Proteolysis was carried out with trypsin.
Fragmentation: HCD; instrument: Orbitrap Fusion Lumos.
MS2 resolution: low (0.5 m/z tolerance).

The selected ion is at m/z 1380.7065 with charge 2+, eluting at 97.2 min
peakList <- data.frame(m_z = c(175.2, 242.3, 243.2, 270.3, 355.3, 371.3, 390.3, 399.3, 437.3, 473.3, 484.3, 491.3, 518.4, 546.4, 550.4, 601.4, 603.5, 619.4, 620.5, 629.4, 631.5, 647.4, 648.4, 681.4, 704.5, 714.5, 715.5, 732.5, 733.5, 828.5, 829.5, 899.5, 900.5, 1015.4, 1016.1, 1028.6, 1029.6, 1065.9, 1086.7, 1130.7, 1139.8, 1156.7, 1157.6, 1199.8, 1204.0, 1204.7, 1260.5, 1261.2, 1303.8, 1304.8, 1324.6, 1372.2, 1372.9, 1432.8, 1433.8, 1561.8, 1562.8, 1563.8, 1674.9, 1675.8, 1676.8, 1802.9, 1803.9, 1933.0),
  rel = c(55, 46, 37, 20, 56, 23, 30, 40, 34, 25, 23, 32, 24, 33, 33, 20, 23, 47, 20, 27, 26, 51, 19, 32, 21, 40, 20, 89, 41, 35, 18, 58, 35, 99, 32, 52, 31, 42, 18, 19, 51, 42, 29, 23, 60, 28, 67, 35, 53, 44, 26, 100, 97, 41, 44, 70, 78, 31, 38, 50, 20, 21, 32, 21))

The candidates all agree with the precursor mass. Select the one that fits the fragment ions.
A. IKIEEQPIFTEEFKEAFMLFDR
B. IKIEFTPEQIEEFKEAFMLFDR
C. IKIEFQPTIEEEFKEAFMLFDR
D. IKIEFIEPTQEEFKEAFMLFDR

Result: B, IKIEFTPEQIEEFKEAFMLFDR. Match counts for b and y ions: 19 for A, 26 for B, 22 for C and 21 for D.

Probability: 0.99
Explained peaks:
175.2	y1
242.3	b2
355.3	b3
437.3	y3
484.3	b4
550.4	y4
603.5	a5
631.5	b5
681.4	y5
704.5	a6
714.5	b6-H2O
732.5	b6
733.5	b6 isotope
828.5	y6
899.5	y7
900.5	y7 isotope
1015.4	y16^2+
1028.6	y8
1029.6	y8 isotope
1086.7	b9
1156.7	y9
1157.6	y9 isotope
1199.8	b10
1303.8	y10
1304.8	y10 isotope
1324.6	y21^2+
1432.8	y11
1433.8	y11 isotope
1561.8	y12
1562.8	y12 isotope
1674.9	y13
1802.9	y14
1933.0	b16